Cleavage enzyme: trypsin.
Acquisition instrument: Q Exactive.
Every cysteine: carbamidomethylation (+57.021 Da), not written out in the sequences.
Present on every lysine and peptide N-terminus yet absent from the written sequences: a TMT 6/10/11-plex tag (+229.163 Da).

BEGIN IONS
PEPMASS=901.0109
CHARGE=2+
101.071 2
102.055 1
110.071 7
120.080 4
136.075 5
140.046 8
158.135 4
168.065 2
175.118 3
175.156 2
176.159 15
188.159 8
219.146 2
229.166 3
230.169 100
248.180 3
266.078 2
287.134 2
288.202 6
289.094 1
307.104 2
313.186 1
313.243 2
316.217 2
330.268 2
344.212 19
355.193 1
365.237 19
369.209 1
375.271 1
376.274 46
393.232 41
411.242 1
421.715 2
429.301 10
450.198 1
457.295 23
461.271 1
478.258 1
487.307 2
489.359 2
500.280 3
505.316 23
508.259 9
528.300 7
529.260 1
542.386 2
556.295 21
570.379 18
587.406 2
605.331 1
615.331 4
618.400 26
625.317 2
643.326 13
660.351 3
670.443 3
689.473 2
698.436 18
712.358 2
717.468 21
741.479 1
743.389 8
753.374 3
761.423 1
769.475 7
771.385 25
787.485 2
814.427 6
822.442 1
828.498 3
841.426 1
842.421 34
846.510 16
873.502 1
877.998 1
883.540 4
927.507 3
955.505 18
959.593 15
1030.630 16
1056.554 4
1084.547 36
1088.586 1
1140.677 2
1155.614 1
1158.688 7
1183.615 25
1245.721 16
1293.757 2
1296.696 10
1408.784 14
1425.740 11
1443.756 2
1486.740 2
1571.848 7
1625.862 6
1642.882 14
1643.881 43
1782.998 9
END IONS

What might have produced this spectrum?
YYSQALEVLEK [99%]

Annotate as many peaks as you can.
y1: 376.274
y2: 505.316
y3: 618.400
y4: 717.468
y5: 846.510
y6: 959.593
y7: 1030.630
y8: 1158.688
y9: 1245.721
y10: 1408.784
b1: 393.232
b2: 556.295
b3: 643.326
b4: 771.385
b5: 842.421
b6: 955.505
b7: 1084.547
b8: 1183.615
b9: 1296.696
b10: 1425.740
y2-H2O: 487.307
y5-H2O: 828.498
y8-H2O: 1140.677
b3-H2O: 625.317
b4-H2O: 753.374
a1: 365.237
a2: 528.300
a3: 615.331
a4: 743.389
a5: 814.427
a6: 927.507
a7: 1056.554
a8: 1155.614
SQA internal: 287.134
QAL internal: 313.186
YSQA internal: 450.198
Q immonium: 101.071
E immonium: 102.055
Y immonium: 136.075
intact tag: 230.169

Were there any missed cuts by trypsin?
No.

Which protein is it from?
Nuclear autoantigenic sperm protein (NEMVEDRAFT_v1g245662, A7SJG6), residues 296 to 306.

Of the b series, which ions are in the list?
b1, b2, b3, b4, b5, b6, b7, b8, b9 and b10.